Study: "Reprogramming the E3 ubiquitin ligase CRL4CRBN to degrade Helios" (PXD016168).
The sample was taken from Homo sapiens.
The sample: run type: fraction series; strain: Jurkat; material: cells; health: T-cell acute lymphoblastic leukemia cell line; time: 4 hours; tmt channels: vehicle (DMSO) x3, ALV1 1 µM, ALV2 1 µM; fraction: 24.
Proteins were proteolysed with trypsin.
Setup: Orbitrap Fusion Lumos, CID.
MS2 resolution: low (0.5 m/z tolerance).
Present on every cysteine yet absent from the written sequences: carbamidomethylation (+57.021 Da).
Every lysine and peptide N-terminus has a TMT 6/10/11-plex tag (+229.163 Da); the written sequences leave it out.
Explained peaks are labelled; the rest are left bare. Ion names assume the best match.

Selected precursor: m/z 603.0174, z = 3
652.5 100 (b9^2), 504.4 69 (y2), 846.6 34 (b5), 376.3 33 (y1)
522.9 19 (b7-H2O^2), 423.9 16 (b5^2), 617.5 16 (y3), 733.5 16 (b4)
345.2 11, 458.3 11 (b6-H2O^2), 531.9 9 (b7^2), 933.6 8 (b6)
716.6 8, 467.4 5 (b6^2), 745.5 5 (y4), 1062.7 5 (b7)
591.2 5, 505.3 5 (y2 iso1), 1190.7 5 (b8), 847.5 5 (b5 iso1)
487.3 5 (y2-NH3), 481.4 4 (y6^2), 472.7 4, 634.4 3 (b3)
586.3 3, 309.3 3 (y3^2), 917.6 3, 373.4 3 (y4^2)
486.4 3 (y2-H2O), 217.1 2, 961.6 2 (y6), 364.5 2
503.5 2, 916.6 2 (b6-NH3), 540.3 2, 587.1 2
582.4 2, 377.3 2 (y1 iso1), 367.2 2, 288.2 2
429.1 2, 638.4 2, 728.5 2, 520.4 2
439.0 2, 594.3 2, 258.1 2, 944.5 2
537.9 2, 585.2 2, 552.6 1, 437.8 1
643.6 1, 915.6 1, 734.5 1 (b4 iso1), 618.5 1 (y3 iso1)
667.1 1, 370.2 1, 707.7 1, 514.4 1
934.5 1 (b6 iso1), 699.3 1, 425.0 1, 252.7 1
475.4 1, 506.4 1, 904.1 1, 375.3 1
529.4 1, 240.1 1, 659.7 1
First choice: EFQVISEQLQK (99%)
Mods: only the fixed ones
Precursor mass error: +0.6 ppm
Share of listed intensity explained: 81%
Bond coverage: 8 of 10
Source protein: Vasculin (GPBP1, Q86WP2)
Position in protein: 414-424
Species: Homo sapiens